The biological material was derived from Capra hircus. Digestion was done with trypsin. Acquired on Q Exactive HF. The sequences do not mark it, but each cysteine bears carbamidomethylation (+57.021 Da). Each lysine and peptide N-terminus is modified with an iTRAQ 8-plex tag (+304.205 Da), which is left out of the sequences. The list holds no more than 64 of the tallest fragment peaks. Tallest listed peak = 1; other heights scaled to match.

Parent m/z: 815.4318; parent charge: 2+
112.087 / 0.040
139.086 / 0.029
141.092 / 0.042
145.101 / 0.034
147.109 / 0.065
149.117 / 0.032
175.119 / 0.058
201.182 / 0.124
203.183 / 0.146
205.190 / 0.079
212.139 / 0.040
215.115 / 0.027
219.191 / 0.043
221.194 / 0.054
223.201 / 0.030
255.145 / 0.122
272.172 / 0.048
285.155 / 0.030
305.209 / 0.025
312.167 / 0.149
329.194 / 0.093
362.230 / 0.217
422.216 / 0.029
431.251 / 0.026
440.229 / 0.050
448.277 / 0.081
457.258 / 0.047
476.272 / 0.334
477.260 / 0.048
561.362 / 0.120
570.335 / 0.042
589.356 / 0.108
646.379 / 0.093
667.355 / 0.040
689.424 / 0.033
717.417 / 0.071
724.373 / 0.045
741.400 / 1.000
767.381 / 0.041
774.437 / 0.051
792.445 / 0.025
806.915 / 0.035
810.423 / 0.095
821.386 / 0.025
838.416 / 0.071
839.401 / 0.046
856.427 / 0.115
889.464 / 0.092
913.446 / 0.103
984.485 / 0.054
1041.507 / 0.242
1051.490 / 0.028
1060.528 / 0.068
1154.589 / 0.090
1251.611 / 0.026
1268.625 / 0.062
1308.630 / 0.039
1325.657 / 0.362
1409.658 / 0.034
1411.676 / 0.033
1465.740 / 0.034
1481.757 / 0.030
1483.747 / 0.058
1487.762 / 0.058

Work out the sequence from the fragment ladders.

The precursor sits at m/z 815.4318 with charge 2+, so the neutral mass is 1628.849 Da.

Reading the y ions from the C-terminus, with water plus a proton (19.018) as the start:
y1 175.119: +156.101 = R
y2 272.172: +97.053 = P
y3 329.194: +57.022 = G
y4 457.258: +128.064 = Q
y5 570.335: +113.077 = L/I
y7 741.400: +171.065 = a gap (could be G + N, in either order)
y8 856.427: +115.027 = possibly D
y9 913.446: +57.019 = G
y10 984.485: +71.039 = A
y11 1041.507: +57.022 = G
y12 1154.589: +113.082 = L/I
y13 1268.625: +114.036 = N
The gap from the last y ion to the whole peptide (MH+) is 361.23, which corresponds to G with the terminal +304.21

Take a proton (1.007) as the start and read the b series from the N-terminus:
b1 362.230: +361.223 = G with the terminal +304.21
b2 476.272: +114.042 = N
b3 589.356: +113.084 = L/I
b4 646.379: +57.023 = G
b5 717.417: +71.038 = A
b6 774.437: +57.020 = G
b7 889.464: +115.027 = possibly D
b9 1060.528: +171.064 = a gap (could be G + N, in either order)

These steps get as far as GNLGAG(115.027 Da)(171.064 Da)LQGPR, leaving the gaps open. L is written for L/I.

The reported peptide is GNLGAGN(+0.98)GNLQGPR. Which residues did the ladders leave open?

- N(+0.98): calculated 115.027, observed 115.027
- GN: calculated 171.064, observed 171.064
Peptide mass: 1628.854 Da (calculated).

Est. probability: 99%
Ion assignments:
112.09,imm. R-NH3
175.12,y1
255.15,y2-NH3
272.17,y2
285.16,int NLG
305.21,tag ion
312.17,y3-NH3
329.19,y3
362.23,b1
440.23,y4-NH3
448.28,a2
457.26,y4
476.27,b2
561.36,a3
570.34,y5
589.36,b3
646.38,b4
667.36,y6-NH3
689.42,a5
717.42,b5
724.37,y7-NH3
741.40,y7
774.44,b6
806.92,parent-NH3²⁺
839.40,y8-NH3
856.43,y8
889.46,b7
913.45,y9
984.49,y10
1041.51,y11
1060.53,b9
1154.59,y12
1251.61,y13-NH3
1268.63,y13